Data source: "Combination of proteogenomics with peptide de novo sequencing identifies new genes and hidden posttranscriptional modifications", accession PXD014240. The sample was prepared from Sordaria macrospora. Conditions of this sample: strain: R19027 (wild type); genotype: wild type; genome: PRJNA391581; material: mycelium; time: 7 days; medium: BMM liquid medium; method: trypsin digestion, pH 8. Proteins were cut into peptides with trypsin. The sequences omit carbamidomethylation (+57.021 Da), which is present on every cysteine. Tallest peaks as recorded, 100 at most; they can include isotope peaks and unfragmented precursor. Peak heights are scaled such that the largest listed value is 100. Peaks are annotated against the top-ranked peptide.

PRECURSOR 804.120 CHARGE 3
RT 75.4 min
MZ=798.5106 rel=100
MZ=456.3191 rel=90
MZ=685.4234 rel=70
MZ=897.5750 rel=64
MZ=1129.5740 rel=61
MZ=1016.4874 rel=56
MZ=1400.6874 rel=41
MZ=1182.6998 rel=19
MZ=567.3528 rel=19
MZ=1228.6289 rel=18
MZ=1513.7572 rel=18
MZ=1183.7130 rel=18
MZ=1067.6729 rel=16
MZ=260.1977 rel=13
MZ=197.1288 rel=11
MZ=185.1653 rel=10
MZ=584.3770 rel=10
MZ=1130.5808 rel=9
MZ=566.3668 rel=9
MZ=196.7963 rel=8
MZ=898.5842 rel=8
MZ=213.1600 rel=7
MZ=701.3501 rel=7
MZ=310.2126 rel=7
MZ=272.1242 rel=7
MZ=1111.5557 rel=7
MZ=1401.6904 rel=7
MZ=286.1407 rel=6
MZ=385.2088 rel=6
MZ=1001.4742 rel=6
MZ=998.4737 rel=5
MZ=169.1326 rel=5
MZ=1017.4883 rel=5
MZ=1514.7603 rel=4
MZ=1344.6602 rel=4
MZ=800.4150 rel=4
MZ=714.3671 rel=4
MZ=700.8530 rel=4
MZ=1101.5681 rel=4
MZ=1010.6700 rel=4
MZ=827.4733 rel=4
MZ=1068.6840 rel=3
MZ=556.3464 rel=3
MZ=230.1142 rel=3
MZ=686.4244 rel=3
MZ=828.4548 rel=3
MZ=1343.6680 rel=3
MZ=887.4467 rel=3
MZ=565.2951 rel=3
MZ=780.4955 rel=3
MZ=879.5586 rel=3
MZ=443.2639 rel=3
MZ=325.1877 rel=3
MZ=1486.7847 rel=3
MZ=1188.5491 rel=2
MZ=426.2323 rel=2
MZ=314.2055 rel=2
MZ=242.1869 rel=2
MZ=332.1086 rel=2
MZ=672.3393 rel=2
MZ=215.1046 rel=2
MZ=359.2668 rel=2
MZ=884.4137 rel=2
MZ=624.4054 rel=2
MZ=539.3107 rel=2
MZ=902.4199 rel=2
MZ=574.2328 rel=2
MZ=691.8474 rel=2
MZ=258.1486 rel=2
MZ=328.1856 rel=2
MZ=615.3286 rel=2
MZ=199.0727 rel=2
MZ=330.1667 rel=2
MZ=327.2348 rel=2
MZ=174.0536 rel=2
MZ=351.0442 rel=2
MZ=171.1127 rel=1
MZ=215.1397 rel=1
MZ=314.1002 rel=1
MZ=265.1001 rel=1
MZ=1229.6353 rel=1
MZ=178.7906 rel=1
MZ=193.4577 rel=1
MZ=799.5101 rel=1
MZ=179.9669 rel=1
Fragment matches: 260.1977 is y2 +IK, 359.2668 is y3 +V, 456.3191 is y4 +P, 584.3770 is y5 +Q, 685.4234 is y6 +T, 798.5106 is y7 +L, 897.5750 is y8 +V, 1010.6700 is y9 +L, 1067.6729 is y10 +G, 1182.6998 is y11 +D, 443.2639 is b5, 556.3464 is b6 +I, 800.4150 is b8 +ED, 887.4467 is b9 +S, 1016.4874 is b10 +E, 1129.5740 is b11 +L, 565.2951 is b11++, 1228.6289 is b12 +V, 1343.6680 is b13 +D, 672.3393 is b13++, 1400.6874 is b14 +G, 700.8530 is b14++, 1513.7572 is b15 +L, 242.1869 is y2-H2O, 567.3528 is y5-NH3, 780.4955 is y7-H2O, 879.5586 is y8-H2O, 325.1877 is b4-NH3, 426.2323 is b5-NH3, 539.3107 is b6-NH3, 998.4737 is b10-H2O, 1111.5557 is b11-H2O, 691.8474 is b14-H2O++, 169.1326 is internal PV-CO, 171.1127 is internal GL, 185.1653 is internal LV-CO, 197.1288 is internal PV, 213.1600 is internal LV, 215.1046 is internal VD, 215.1397 is internal TI, 230.1142 is internal TQ, 272.1242 is internal VDG, 286.1407 is internal DGL, 310.2126 is internal PVI, 314.1002 is internal EDS-H2O, 314.2055 is internal VLT, 328.1856 is internal LVD, 330.1667 is internal SEL, 332.1086 is internal EDS, 385.2088 is internal LVDG, 686.4244 is y6 iso1, 799.5101 is y7 iso1, 898.5842 is y8 iso1, 1017.4883 is b10 iso1, 1068.6840 is y10 iso1, 1130.5808 is b11 iso1, 1183.7130 is y11 iso1, 1229.6353 is b12 iso1, 1344.6602 is b13 iso1, 1401.6904 is b14 iso1, 1514.7603 is b15 iso1
Peptide matches:
- KVGGTIEDSELVDGLVLTQPVIK, probability 0.99
Elemental formula: C107H184N26O36
Explained intensity: 92%
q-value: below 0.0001
Organism: Sordaria macrospora
Observed mass: 2409.338 Da
Order not fixed by the main ion series: K1-T5, E7-D8, I22-K23